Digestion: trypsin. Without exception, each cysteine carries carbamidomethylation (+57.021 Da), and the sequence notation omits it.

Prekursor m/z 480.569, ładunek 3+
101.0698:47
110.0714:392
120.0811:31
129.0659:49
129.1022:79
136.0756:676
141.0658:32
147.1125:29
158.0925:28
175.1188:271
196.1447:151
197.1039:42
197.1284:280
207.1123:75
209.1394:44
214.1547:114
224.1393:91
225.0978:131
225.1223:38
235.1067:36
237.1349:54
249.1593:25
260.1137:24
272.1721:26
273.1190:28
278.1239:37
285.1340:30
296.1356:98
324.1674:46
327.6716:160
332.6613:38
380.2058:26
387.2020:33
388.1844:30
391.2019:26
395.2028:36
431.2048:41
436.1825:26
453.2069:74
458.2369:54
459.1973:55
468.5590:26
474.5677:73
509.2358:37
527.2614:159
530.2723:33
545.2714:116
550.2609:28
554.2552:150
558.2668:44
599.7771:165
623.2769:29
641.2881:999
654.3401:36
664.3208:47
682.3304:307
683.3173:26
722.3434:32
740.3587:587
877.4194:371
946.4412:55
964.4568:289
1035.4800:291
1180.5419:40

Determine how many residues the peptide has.
Length: 12 residues.

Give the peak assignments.
175.1188 → y1 +R
453.2069 → y3 +YD
554.2552 → y4 +T
641.2881 → y5 +S
740.3587 → y6 +V
877.4194 → y7 +H
964.4568 → y8 +S
1035.4800 → y9 +A
599.7771 → y10++ +Y
158.0925 → y1-NH3
273.1190 → y2-NH3
436.1825 → y3-NH3
623.2769 → y5-H2O
722.3434 → y6-H2O
946.4412 → y8-H2O
509.2358 → y9-H2O++
1180.5419 → y10-H2O
224.1393 → b2-H2O
225.1223 → b2-NH3
387.2020 → b3-H2O
388.1844 → b3-NH3
458.2369 → b4-H2O
545.2714 → b5-H2O
682.3304 → b6-H2O
683.3173 → b6-NH3
391.2019 → b7-H2O++
101.0698 → a1
214.1547 → a2
474.5677 → precursor-H2O+++
197.1039 → int(SH-CO)
207.1123 → int(YA-CO)
209.1394 → int(HV-CO)
225.0978 → int(SH)
235.1067 → int(YA)
237.1349 → int(HV)
278.1239 → int(ASH-H2O)
296.1356 → int(ASH)
324.1674 → int(SHV)
395.2028 → int(ASHV)
459.1973 → int(YASH)
110.0714 → imm H
136.0756 → imm Y

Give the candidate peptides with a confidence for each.
QLYASHVSTYDR
Confidence: 0.99

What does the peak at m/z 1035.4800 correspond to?
m/z: 1035.4800 | Ion: y9 | Description: the last 9 residues (ASHVSTYDR), charge 1+

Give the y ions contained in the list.
y1, y3, y4, y5, y6, y7, y8, y9 and y10.

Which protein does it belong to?
DUF1989 domain-containing protein (SMACR_08626, A0A8S8ZF91), residues 104 to 115.